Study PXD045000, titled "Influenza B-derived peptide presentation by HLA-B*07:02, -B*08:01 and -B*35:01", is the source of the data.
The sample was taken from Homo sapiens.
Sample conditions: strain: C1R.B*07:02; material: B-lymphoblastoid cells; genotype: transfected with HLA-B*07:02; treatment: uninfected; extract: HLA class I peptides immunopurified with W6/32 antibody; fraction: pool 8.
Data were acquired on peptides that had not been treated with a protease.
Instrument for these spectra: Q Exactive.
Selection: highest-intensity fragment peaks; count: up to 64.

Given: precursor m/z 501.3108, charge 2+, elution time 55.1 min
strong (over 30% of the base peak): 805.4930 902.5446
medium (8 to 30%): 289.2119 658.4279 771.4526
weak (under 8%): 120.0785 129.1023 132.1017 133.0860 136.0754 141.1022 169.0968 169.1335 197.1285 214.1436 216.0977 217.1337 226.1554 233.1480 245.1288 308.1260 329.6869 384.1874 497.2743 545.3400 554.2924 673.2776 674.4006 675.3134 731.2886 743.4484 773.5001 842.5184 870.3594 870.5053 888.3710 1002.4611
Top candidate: VPFIRSGLL (99%)
Formula: C48H80N12O11 | Calculated monoisotopic mass: 1000.6070 Da | Intensity explained: 71% | Backbone bonds with an ion: 5 of 8 | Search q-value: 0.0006 | Organism: Homo sapiens | Order taken from the database: R5-L8
Ion assignments:
120.0785	imm F
132.1017	y1
169.1335	a2
197.1285	b2
217.1337	PF-28 internal
245.1288	PF internal
545.3400	y5
658.4279	y6
805.4930	y7
902.5446	y8